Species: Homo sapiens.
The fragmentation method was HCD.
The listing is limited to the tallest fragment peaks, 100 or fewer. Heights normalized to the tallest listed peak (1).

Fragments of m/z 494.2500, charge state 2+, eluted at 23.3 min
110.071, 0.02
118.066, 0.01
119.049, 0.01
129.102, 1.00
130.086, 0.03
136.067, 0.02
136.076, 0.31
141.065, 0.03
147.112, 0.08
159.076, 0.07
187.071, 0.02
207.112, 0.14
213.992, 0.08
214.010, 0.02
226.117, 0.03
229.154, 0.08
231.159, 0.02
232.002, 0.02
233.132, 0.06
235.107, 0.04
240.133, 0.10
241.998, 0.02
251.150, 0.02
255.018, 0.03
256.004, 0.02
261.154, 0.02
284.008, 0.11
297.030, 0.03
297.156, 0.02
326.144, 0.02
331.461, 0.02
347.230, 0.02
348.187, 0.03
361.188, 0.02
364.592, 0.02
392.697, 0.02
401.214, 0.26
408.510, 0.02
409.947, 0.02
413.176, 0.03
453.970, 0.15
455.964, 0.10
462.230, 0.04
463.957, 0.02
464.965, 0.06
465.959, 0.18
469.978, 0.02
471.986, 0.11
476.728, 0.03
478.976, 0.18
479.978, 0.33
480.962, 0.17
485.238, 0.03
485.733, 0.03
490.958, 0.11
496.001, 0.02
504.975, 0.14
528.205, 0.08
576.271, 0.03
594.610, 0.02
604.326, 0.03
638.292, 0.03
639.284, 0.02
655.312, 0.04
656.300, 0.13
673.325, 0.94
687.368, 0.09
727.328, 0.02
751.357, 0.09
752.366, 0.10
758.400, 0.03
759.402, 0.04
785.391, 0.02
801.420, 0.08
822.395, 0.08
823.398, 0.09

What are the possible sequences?
GEKPNNSNK (prob. 90%)

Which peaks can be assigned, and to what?
y1 147.11; y2 261.15; y3 348.19; y4 462.23; y5 576.27; y6 673.33; y7 801.42; y7++ 401.21; b2 187.07; b7 727.33; y1-H2O 129.10; y1-NH3 130.09; y6-H2O 655.31; y6-NH3 656.30; y7-NH3++ 392.70; b3-H2O 297.16; a2 159.08; precursor-H2O++ 485.24; precursor-NH3++ 485.73; internal-PNN 326.14; internal-PNNS 413.18

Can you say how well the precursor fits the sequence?
m/z (calc) = 494.2463; error = +7.4 ppm.